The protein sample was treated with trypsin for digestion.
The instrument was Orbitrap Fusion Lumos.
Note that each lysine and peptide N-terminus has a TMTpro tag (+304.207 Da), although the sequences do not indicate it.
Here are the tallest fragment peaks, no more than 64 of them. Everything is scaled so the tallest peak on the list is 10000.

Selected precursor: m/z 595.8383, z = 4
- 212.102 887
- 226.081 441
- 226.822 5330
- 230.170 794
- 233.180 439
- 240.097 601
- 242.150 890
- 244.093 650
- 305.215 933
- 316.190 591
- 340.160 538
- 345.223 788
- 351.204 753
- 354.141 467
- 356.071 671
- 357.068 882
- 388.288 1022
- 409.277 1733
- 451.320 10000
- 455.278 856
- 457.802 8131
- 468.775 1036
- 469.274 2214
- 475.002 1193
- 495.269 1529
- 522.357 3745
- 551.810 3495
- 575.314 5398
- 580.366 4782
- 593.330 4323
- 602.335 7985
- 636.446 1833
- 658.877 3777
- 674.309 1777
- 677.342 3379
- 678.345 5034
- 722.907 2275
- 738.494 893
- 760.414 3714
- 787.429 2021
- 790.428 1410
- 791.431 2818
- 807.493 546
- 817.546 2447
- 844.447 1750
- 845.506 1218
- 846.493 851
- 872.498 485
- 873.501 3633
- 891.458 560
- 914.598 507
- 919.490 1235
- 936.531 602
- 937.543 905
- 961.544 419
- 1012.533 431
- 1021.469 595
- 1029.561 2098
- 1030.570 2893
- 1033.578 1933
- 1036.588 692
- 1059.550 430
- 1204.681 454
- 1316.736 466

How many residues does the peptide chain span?
A total of 16 residues.

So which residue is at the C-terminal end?
Lysine, i.e. K.

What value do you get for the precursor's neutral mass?
A neutral mass of 2379.324 Da follows from (m/z − 1.00728) × 4.

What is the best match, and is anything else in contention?
DRPSGTAITLQENLEK
Match confidence: confident

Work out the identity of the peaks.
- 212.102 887 unassigned
- 226.081 441 unassigned
- 226.822 5330 unassigned
- 230.170 794 unassigned
- 233.180 439 unassigned
- 240.097 601 unassigned
- 242.150 890 unassigned
- 244.093 650 unassigned
- 305.215 933 tag ion
- 316.190 591 unassigned
- 340.160 538 unassigned
- 345.223 788 unassigned
- 351.204 753 unassigned
- 354.141 467 unassigned
- 356.071 671 unassigned
- 357.068 882 unassigned
- 388.288 1022 unassigned
- 409.277 1733 unassigned
- 451.320 10000 y1
- 455.278 856 unassigned
- 457.802 8131 unassigned
- 468.775 1036 y5 2+
- 469.274 2214 unassigned
- 475.002 1193 unassigned
- 495.269 1529 b7 2+
- 522.357 3745 unassigned
- 551.810 3495 b8 2+
- 575.314 5398 unassigned
- 580.366 4782 y2
- 593.330 4323 b9-H2O 2+
- 602.335 7985 b9 2+
- 636.446 1833 unassigned
- 658.877 3777 b10 2+
- 674.309 1777 unassigned
- 677.342 3379 unassigned
- 678.345 5034 unassigned
- 722.907 2275 b11 2+
- 738.494 893 unassigned
- 760.414 3714 unassigned
- 787.429 2021 b12 2+
- 790.428 1410 unassigned
- 791.431 2818 unassigned
- 807.493 546 y4
- 817.546 2447 unassigned
- 844.447 1750 b13 2+
- 845.506 1218 unassigned
- 846.493 851 unassigned
- 872.498 485 unassigned
- 873.501 3633 unassigned
- 891.458 560 unassigned
- 914.598 507 unassigned
- 919.490 1235 unassigned
- 936.531 602 y5
- 937.543 905 unassigned
- 961.544 419 unassigned
- 1012.533 431 unassigned
- 1021.469 595 unassigned
- 1029.561 2098 unassigned
- 1030.570 2893 unassigned
- 1033.578 1933 unassigned
- 1036.588 692 unassigned
- 1059.550 430 unassigned
- 1204.681 454 unassigned
- 1316.736 466 b10